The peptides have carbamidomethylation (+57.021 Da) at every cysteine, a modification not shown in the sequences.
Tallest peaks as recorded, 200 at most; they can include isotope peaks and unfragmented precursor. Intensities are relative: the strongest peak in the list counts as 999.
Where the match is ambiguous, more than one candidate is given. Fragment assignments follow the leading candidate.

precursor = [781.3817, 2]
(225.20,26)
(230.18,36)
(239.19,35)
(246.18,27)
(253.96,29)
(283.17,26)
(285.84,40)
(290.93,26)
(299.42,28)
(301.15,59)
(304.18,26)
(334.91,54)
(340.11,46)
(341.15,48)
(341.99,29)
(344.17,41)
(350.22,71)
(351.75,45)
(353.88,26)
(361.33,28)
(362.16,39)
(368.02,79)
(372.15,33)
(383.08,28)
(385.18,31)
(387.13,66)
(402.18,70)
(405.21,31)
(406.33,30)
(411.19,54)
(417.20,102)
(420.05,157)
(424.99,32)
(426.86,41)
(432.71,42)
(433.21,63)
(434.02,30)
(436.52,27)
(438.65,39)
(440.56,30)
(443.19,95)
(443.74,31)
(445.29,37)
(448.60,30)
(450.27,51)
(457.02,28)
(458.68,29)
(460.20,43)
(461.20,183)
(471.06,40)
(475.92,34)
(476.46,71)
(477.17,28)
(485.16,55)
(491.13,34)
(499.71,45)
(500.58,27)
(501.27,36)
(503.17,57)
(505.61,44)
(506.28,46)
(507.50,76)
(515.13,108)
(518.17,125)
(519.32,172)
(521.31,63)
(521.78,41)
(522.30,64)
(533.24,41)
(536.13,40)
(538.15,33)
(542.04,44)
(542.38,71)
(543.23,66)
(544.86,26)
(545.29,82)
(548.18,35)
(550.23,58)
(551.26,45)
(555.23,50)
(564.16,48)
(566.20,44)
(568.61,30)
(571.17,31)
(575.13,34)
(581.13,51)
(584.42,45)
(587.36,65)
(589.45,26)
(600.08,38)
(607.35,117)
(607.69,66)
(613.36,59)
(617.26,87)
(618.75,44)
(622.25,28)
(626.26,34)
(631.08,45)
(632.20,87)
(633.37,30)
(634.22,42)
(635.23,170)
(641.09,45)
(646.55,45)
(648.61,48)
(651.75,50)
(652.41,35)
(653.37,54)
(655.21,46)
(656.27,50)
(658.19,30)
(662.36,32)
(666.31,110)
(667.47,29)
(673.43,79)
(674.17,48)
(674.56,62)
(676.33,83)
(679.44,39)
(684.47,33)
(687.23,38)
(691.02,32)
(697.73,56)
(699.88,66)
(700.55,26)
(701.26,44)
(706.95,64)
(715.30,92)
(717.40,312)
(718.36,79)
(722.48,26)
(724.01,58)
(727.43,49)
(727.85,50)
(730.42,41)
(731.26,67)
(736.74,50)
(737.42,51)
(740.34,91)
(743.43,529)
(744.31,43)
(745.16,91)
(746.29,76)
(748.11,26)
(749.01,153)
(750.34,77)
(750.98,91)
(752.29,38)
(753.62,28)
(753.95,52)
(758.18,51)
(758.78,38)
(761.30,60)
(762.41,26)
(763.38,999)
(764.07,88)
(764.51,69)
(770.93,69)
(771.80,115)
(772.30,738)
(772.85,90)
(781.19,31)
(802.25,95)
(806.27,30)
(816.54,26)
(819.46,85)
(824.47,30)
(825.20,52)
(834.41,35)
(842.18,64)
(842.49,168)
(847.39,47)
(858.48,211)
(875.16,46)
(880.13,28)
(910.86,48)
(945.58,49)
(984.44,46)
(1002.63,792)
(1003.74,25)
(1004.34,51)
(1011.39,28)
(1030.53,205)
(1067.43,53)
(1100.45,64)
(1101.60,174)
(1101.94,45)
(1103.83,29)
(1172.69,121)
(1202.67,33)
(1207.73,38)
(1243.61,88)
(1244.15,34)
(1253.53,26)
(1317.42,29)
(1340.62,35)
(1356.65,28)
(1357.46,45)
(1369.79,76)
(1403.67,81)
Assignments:
  304.18 y2+ +ER
  545.29 y4+ +LK
  858.48 y7+ +PSE
  1002.63 y9+ +GS
  1101.60 y10+ +V
  1172.69 y11+ +A
  1243.61 y12+ +A
  1403.67 y13+ +C
  461.20 b5+
  617.26 b7+ +VG
  743.43 y6-H2O+
  301.15 b3-H2O+
  372.15 b4-H2O+
  443.19 b5-H2O+
  362.16 a4+
  433.21 a5+
  676.33 a8+
  772.30 precursor-H2O++
  1003.74 y9+ isotope
Sequence: GTCAAVGSPSELKER
Probability correct: 99%
Modified residues: only the fixed ones
Calculated monoisotopic mass: 1560.7566 Da
Backbone bonds with an ion: 9 of 14
Residues the ladder does not order: G1-T2, P9-E11, L12-K13, E14-R15

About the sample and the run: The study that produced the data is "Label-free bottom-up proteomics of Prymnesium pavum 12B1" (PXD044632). The sample comes from Prymnesium parvum. Conditions of this sample: strain: 12B1; material: lyophilized cell pellet; extract: tryptic peptides (urea/SDS lysate). Enzyme: trypsin. Mass spectrometer Orbitrap Fusion, fragmentation CID. Fragment m/z values are accurate only to about 0.5.